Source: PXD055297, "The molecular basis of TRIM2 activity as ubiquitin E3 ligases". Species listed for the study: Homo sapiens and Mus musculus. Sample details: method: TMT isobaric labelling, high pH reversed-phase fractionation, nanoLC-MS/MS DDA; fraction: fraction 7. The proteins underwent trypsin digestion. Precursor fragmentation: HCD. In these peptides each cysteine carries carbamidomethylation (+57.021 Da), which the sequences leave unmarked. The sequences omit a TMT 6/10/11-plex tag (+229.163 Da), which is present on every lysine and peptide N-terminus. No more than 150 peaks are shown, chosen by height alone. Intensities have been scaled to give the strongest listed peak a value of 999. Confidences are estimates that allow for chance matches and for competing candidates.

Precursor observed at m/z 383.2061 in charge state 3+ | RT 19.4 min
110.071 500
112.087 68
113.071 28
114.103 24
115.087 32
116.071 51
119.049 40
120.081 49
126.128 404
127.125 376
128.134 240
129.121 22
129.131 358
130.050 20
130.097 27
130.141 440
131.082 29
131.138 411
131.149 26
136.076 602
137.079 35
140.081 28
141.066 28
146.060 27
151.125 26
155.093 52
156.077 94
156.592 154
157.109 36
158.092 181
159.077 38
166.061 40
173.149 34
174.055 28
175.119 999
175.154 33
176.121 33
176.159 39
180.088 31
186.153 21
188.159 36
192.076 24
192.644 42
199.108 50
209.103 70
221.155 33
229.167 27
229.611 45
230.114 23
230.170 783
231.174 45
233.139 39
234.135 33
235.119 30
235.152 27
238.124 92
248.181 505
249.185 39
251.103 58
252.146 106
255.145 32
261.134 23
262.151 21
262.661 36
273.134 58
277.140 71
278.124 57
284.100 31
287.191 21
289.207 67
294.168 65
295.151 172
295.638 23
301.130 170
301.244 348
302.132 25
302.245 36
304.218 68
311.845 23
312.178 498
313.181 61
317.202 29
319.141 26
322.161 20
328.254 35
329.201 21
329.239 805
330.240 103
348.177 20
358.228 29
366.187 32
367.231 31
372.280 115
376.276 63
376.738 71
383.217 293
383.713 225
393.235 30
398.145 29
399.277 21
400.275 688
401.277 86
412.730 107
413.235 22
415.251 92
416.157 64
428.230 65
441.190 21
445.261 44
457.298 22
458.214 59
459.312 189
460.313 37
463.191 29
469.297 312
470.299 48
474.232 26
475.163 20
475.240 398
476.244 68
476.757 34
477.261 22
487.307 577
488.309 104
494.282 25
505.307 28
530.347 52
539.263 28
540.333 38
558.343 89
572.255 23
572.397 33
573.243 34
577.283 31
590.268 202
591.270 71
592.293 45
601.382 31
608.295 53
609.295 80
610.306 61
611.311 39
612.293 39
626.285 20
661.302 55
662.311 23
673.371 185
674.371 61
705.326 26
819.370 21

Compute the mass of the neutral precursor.
Applying (m/z − 1.00728) × 3 yields 1146.596 Da.

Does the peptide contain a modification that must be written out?
None to report.

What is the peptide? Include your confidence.
1. VASADYHR (almost certain)

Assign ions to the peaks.
110.071	immonium H
112.087	immonium R-NH3
126.128	reporter
127.125	reporter
128.134	reporter
129.131	reporter
130.141	reporter
131.082	internal-AS-CO
131.138	reporter
131.149	reporter
136.076	immonium Y
137.079	immonium Y isotope
141.066	internal-AS-H2O
156.592	y2++
157.109	y1-H2O
158.092	y1-NH3
159.077	internal-AS
175.119	y1
176.121	y1 isotope
229.611	y3-NH3++
230.114	internal-ASA
230.170	intact tag
231.174	intact tag isotope
238.124	y3++
273.134	internal-YH-CO
294.168	y2-H2O
295.151	y2-NH3
295.638	y4++
301.130	internal-YH
301.244	a1
302.132	internal-YH isotope
302.245	a1 isotope
312.178	y2
313.181	y2 isotope
329.239	b1
330.240	b1 isotope
372.280	a2
400.275	b2
401.277	b2 isotope
416.157	internal-DYH
458.214	y3-NH3
459.312	a3
460.313	a3 isotope
469.297	b3-H2O
470.299	b3-H2O isotope
475.240	y3
476.244	y3 isotope
487.307	b3
488.309	b3 isotope
530.347	a4
540.333	b4-H2O
558.343	b4
572.255	y4-H2O
573.243	y4-NH3
590.268	y4
591.270	y4 isotope
661.302	y5
673.371	b5
674.371	b5 isotope
819.370	y7

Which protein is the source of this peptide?
Mortality factor 4-like protein 2 (Morf4l2, Q9R0Q4, Mus musculus), residues 278 to 285.

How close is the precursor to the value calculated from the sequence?
m/z (calc) = 383.2068; error = -1.7 ppm.

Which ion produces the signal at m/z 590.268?
The ion y4 accounts for m/z 590.268: the last 4 residues (DYHR), charge 1+.

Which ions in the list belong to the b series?
b1, b2, b3, b4 and b5.